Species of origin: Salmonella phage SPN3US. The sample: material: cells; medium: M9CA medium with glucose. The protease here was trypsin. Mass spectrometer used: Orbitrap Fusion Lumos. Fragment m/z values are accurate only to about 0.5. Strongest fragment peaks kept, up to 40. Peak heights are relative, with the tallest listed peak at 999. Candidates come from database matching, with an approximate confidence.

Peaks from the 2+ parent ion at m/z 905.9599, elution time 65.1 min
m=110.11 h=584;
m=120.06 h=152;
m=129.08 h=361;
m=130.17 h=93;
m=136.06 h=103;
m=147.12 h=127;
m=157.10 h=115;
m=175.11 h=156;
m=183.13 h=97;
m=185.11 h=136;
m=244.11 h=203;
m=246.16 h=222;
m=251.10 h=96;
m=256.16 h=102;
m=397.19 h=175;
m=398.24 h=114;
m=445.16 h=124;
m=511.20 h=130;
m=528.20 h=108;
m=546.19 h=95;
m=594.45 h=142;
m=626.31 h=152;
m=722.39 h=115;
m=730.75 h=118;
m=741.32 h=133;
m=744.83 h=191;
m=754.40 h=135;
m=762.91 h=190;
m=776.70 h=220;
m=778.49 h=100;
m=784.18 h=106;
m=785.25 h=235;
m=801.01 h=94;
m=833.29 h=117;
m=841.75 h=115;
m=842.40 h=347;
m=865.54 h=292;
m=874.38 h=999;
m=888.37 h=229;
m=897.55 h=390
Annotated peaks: 147.12 = y1; 397.19 = y3; 842.40 = y7; 626.31 = b6; 741.32 = b7; 129.08 = a1; 511.20 = y4 or b5; 110.11 = imm H
Proposed peptide: RPVSADDVEM(+15.99)ALNHIK [99%]
Modified residues: oxidation on M10
Precursor mass error: +0.5 ppm
Cleavages seen: 5 of 15
Observed mass: 1809.905 Da